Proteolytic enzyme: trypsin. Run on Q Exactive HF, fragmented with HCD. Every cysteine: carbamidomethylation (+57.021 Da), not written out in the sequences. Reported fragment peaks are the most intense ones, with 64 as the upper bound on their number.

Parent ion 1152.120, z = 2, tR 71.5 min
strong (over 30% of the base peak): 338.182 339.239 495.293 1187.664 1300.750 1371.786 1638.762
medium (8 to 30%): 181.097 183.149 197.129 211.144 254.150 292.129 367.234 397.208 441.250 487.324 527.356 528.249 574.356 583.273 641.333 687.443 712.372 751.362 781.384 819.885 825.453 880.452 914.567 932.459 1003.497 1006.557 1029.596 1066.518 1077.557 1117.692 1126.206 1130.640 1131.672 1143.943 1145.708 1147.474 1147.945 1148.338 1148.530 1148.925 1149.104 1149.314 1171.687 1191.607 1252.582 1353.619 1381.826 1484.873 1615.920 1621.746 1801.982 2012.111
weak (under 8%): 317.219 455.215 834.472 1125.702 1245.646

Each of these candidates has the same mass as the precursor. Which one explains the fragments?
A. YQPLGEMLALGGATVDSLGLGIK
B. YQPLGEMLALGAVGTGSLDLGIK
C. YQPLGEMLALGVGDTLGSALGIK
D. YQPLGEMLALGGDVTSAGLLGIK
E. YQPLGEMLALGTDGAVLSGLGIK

YQPLGEMLALGTDGAVLSGLGIK, labeled E. b and y ions that find a matching peak: 15 for A, 13 for B, 13 for C, 13 for D and 18 for E.

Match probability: 0.99
Peaks accounted for:
y_13: 1187.664
y_15: 1371.786
y_14: 1300.750
y_21 2+: 1006.557
b_2: 292.129
internal PLGE: 397.208
y_16: 1484.873
y_10: 914.567
internal PLGEML: 641.333
y_6: 574.356
y_19: 1801.982
internal PLGEM: 528.249
y_12: 1130.640
y_7: 687.443
y_21: 2012.111
y_17: 1615.920
y_5: 487.324
y_11: 1029.596
b_8: 932.459
b_9: 1003.497
y_3: 317.219